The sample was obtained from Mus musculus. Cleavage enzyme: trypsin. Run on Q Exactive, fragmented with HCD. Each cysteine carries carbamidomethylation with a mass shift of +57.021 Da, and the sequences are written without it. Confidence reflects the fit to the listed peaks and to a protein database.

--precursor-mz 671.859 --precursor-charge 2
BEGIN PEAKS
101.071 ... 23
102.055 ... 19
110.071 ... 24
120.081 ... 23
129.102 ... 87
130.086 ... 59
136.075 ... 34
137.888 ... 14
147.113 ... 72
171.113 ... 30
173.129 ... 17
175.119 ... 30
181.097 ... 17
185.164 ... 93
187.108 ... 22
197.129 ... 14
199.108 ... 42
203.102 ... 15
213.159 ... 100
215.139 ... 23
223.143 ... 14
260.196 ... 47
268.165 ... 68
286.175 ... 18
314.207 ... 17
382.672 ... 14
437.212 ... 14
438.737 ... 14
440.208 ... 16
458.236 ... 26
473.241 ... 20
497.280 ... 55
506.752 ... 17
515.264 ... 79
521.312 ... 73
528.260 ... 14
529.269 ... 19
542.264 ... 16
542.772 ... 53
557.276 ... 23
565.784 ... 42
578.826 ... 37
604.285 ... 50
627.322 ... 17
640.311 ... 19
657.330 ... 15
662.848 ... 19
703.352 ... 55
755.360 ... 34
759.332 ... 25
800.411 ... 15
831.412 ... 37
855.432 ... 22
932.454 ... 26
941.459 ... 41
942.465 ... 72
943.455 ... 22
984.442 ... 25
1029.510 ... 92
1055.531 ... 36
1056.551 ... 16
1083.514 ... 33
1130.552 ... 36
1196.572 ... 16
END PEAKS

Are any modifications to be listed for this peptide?
Negative.

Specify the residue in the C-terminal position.
Serine [S].

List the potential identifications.
VLTPTQVMNRPS
How sure: 0.99

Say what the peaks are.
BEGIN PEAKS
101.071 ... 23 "imm Q"
102.055 ... 19 "none"
110.071 ... 24 "none"
120.081 ... 23 "none"
129.102 ... 87 "none"
130.086 ... 59 "none"
136.075 ... 34 "none"
137.888 ... 14 "none"
147.113 ... 72 "none"
171.113 ... 30 "none"
173.129 ... 17 "none"
175.119 ... 30 "none"
181.097 ... 17 "none"
185.164 ... 93 "a_2"
187.108 ... 22 "none"
197.129 ... 14 "none"
199.108 ... 42 "none"
203.102 ... 15 "y_2"
213.159 ... 100 "b_2"
215.139 ... 23 "none"
223.143 ... 14 "none"
260.196 ... 47 "none"
268.165 ... 68 "none"
286.175 ... 18 "none"
314.207 ... 17 "b_3"
382.672 ... 14 "none"
437.212 ... 14 "none"
438.737 ... 14 "none"
440.208 ... 16 "none"
458.236 ... 26 "none"
473.241 ... 20 "y_4"
497.280 ... 55 "none"
506.752 ... 17 "y_9-NH3²⁺"
515.264 ... 79 "y_9²⁺"
521.312 ... 73 "none"
528.260 ... 14 "none"
529.269 ... 19 "none"
542.264 ... 16 "none"
542.772 ... 53 "none"
557.276 ... 23 "y_10-NH3²⁺"
565.784 ... 42 "y_10²⁺"
578.826 ... 37 "none"
604.285 ... 50 "y_5"
627.322 ... 17 "none"
640.311 ... 19 "none"
657.330 ... 15 "none"
662.848 ... 19 "precursor-H2O²⁺"
703.352 ... 55 "y_6"
755.360 ... 34 "none"
759.332 ... 25 "none"
800.411 ... 15 "none"
831.412 ... 37 "y_7"
855.432 ... 22 "none"
932.454 ... 26 "y_8"
941.459 ... 41 "none"
942.465 ... 72 "none"
943.455 ... 22 "none"
984.442 ... 25 "none"
1029.510 ... 92 "y_9"
1055.531 ... 36 "none"
1056.551 ... 16 "none"
1083.514 ... 33 "none"
1130.552 ... 36 "y_10"
1196.572 ... 16 "none"
END PEAKS